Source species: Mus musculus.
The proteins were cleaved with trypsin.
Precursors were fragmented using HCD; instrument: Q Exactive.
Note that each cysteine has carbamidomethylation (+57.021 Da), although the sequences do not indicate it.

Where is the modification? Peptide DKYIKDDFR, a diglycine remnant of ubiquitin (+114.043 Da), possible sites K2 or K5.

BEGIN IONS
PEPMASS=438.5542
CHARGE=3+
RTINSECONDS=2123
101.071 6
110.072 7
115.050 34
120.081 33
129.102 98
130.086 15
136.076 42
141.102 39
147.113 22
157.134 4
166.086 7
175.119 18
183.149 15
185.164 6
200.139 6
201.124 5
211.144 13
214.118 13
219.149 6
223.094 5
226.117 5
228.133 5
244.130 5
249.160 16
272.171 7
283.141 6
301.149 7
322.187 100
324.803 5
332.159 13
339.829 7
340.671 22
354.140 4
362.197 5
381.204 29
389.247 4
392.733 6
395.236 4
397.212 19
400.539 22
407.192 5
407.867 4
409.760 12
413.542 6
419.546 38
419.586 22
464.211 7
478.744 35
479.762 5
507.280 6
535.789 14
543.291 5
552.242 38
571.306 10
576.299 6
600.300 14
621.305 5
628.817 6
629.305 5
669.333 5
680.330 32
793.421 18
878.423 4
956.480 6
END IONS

The modification sits at K2, so the peptide is DK[GG]YIKDDFR. The modification must be on K2, not on K5, to fit y5²⁺ at 340.671, y7²⁺ at 478.744 and y5 at 680.330.

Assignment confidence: 0.99
Fragment matches:
175.12 y1
322.19 y2
552.24 y4
680.33 y5
340.67 y5²⁺
793.42 y6
397.21 y6²⁺
956.48 y7
478.74 y7²⁺
332.16 y5-NH3²⁺
120.08 immonium F
136.08 immonium Y